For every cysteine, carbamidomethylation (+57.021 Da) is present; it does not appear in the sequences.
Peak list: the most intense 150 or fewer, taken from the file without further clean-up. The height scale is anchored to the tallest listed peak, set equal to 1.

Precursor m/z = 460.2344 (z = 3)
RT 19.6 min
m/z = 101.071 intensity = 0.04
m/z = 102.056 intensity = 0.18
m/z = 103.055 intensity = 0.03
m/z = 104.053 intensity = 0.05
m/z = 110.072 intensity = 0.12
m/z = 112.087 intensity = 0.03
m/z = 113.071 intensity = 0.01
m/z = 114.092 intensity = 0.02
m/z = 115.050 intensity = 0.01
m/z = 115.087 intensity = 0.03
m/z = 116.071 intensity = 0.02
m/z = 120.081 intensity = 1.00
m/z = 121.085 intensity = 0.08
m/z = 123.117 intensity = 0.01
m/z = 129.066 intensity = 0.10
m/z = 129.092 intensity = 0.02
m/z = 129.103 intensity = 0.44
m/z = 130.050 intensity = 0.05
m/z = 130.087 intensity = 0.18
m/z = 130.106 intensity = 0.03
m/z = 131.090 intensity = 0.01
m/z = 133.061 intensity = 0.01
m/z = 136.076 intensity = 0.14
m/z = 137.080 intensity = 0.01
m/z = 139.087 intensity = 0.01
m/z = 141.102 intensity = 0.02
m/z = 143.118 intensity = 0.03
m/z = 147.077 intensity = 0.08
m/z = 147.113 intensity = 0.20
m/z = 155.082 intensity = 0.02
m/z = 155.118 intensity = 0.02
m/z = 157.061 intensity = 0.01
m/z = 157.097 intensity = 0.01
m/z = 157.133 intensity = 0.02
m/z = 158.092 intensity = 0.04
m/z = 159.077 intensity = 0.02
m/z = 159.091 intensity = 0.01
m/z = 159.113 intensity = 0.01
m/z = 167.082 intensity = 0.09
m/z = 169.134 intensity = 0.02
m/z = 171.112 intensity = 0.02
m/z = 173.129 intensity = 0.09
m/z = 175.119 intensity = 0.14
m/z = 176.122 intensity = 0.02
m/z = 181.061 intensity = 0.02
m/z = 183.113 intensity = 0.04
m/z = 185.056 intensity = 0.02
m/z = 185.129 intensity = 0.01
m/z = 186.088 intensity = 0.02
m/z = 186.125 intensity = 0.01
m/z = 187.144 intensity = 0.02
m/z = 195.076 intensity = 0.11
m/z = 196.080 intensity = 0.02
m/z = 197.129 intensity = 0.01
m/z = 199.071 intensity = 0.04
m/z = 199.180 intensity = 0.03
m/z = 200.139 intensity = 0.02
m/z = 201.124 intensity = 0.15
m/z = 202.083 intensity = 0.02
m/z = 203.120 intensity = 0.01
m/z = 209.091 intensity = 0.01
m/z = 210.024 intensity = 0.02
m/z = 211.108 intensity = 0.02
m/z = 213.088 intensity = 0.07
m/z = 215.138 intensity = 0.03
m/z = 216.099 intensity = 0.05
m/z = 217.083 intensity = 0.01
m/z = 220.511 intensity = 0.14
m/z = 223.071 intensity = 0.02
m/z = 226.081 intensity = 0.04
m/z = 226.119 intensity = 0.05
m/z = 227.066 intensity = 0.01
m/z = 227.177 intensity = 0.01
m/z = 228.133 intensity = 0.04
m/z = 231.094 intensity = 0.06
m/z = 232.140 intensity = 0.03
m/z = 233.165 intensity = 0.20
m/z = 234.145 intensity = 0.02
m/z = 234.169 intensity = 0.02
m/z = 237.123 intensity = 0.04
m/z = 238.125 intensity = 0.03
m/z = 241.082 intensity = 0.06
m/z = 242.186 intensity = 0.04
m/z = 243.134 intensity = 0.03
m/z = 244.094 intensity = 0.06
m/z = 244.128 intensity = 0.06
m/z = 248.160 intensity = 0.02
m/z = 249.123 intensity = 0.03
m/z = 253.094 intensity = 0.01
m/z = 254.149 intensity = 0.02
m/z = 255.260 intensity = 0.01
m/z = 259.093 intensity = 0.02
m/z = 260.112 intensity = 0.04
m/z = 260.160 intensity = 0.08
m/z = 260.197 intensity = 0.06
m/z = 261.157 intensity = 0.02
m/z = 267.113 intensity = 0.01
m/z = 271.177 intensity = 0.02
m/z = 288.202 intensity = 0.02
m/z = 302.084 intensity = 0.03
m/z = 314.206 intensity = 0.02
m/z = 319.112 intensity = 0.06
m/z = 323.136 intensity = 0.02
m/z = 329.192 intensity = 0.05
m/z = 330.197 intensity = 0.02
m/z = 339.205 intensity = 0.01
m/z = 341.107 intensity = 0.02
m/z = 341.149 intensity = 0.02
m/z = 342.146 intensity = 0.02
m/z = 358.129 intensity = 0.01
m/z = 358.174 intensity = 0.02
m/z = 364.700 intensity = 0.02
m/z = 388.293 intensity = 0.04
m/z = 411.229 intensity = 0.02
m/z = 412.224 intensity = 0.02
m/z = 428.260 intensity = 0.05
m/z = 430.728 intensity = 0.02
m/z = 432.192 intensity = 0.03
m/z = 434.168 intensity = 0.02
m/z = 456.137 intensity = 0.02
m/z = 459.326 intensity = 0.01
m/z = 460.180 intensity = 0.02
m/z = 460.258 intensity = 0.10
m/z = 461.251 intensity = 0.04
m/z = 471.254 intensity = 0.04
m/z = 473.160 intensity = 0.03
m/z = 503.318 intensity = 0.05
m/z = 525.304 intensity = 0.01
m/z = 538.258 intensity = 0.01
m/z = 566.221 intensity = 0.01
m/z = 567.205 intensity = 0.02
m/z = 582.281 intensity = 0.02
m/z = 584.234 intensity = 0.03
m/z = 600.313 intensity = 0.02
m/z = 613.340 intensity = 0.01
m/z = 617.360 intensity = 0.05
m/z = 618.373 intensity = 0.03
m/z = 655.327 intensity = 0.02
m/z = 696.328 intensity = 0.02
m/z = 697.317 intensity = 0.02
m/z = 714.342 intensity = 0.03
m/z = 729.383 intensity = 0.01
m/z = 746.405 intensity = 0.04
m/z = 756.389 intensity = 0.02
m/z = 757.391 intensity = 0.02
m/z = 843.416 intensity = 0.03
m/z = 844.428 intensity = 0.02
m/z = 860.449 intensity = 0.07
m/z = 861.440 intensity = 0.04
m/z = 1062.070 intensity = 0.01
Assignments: y1 +K (147.113), y2 +I (260.197), y3 +K (388.293), y4 +D (503.318), y5 +N (617.360), y6 +E (746.405), y7 +N (860.449), y7²⁺ (430.728), b2 +EE (259.093), y1-H2O (129.103), y1-NH3 (130.087), y2-H2O (242.186), y6-NH3 (729.383), y6-H2O²⁺ (364.700), y7-NH3 (843.416), b2-H2O (241.082), a1 (102.056), a2 (231.094), int. NDK (358.174), int. NDKI (471.254), int. NEND (473.160), Imm-F (120.081), Imm-F+i (121.085), y1-H2O+i (130.106), y1-NH3+i (131.090)
Best hit: EEFINENDKIK
Probability correct: 99%
Lower-ranked matches: none
PTMs: none; Molecular formula: C60H95N15O22; Theoretical neutral mass: 1377.6776 Da; Mass error: +2.7 ppm; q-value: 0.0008; Measured neutral mass: 1377.681 Da; Residues the ladder does not order: F3-I4

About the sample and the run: The sample was sourced from Plasmodium falciparum 3D7. Sample details: genotype: episomal PfRbx1-myc expression; treatment: Myc-Trap immunoprecipitation; extract: anti-Myc immunoprecipitate eluate. Proteins were digested with trypsin. The instrument was Q Exactive HF, and the fragmentation method was HCD.